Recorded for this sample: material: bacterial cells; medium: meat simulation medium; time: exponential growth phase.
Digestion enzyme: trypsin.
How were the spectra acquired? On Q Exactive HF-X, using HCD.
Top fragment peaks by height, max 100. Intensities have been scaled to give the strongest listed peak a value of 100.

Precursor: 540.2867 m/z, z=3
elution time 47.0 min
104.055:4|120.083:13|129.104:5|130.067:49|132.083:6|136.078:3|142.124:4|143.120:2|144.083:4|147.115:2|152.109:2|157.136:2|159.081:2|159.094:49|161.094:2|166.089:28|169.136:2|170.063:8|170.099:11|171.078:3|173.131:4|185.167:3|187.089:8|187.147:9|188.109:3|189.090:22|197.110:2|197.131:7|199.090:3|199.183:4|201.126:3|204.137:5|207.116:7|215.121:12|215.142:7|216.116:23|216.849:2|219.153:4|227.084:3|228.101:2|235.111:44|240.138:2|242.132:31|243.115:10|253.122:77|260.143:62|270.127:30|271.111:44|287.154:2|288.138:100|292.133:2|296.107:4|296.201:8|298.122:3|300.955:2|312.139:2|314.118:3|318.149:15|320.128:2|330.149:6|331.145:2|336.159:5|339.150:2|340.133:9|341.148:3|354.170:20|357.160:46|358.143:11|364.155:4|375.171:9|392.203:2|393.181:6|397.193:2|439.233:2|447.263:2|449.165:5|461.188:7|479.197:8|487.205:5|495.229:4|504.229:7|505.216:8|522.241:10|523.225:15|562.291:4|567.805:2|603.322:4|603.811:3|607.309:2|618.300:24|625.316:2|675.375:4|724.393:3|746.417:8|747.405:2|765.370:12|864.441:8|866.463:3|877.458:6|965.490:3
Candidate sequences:
1) QWVAGTVMALDKDGK, probability 0.90
PTMs: none; Elemental formula: C71H115N19O22S; Theoretical neutral mass: 1617.8185 Da; Precursor mass error: +12.2 ppm; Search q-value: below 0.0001; Species: Carnobacterium divergens; Stretches of unproven order: Q1-V3, G5-V7, K12-D13
Ion assignments:
147.115,y1
204.137,y2
447.263,y4
562.291,y5
675.375,y6
746.417,y7
877.458,y8
439.233,y8++
567.805,y11++
603.322,y12++
129.104,y1-H2O
298.122,b2-NH3
397.193,b3-NH3
625.316,b6-H2O
724.393,b7-H2O
287.154,a2
104.055,M immonium
159.094,W immonium
Probably mixed in: LTVFPENMK, 2+, precursor 539.79. Ions: b2 215.142, y3 392.203, y5 618.300, y6 765.370, y7 864.441, y8 965.490